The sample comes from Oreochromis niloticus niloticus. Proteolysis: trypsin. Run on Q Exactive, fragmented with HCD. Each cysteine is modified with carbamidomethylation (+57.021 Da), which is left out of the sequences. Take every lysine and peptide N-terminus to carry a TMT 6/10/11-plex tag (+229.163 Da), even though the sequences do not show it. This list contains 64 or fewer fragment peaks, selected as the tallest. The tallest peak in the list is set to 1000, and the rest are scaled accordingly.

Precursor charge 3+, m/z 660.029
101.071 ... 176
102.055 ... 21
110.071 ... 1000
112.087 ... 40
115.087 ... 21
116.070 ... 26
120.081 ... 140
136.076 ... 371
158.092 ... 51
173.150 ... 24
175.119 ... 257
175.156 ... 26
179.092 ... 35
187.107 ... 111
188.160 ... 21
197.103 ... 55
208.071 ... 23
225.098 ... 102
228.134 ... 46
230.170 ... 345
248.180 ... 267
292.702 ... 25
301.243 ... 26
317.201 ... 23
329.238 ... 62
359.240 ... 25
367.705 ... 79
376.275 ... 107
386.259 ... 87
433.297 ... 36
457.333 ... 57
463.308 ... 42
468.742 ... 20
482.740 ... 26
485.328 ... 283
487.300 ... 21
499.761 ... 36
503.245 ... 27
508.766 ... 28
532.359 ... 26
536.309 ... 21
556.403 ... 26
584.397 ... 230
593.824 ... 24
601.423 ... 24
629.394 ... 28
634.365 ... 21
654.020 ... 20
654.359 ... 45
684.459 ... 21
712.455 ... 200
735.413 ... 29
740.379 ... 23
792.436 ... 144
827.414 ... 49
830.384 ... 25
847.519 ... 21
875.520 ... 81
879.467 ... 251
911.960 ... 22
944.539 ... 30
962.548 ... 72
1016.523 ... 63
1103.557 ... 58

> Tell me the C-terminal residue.
R, arginine.

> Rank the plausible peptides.
VGVVQYSHSGTFQAIR
Posterior probability: 0.99

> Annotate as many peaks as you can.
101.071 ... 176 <immonium Q>
102.055 ... 21 <?>
110.071 ... 1000 <immonium H>
112.087 ... 40 <immonium R-NH3>
115.087 ... 21 <?>
116.070 ... 26 <?>
120.081 ... 140 <immonium F>
136.076 ... 371 <immonium Y>
158.092 ... 51 <y1-NH3>
173.150 ... 24 <?>
175.119 ... 257 <y1>
175.156 ... 26 <?>
179.092 ... 35 <?>
187.107 ... 111 <?>
188.160 ... 21 <?>
197.103 ... 55 <internal SH-CO>
208.071 ... 23 <?>
225.098 ... 102 <internal SH>
228.134 ... 46 <internal VQ>
230.170 ... 345 <intact tag>
248.180 ... 267 <?>
292.702 ... 25 <?>
301.243 ... 26 <a1>
317.201 ... 23 <?>
329.238 ... 62 <b1>
359.240 ... 25 <y3>
367.705 ... 79 <?>
376.275 ... 107 <?>
386.259 ... 87 <b2>
433.297 ... 36 <?>
457.333 ... 57 <a3>
463.308 ... 42 <?>
468.742 ... 20 <?>
482.740 ... 26 <?>
485.328 ... 283 <b3>
487.300 ... 21 <y4>
499.761 ... 36 <y9-H2O++>
503.245 ... 27 <?>
508.766 ... 28 <y9++>
532.359 ... 26 <?>
536.309 ... 21 <?>
556.403 ... 26 <a4>
584.397 ... 230 <b4>
593.824 ... 24 <b9++>
601.423 ... 24 <?>
629.394 ... 28 <?>
634.365 ... 21 <y5>
654.020 ... 20 <p-H2O+++>
654.359 ... 45 <p-H2O+++ isotope>
684.459 ... 21 <a5>
712.455 ... 200 <b5>
735.413 ... 29 <y6>
740.379 ... 23 <?>
792.436 ... 144 <y7>
827.414 ... 49 <?>
830.384 ... 25 <?>
847.519 ... 21 <a6>
875.520 ... 81 <b6>
879.467 ... 251 <y8>
911.960 ... 22 <?>
944.539 ... 30 <b7-H2O>
962.548 ... 72 <b7>
1016.523 ... 63 <y9>
1103.557 ... 58 <y10>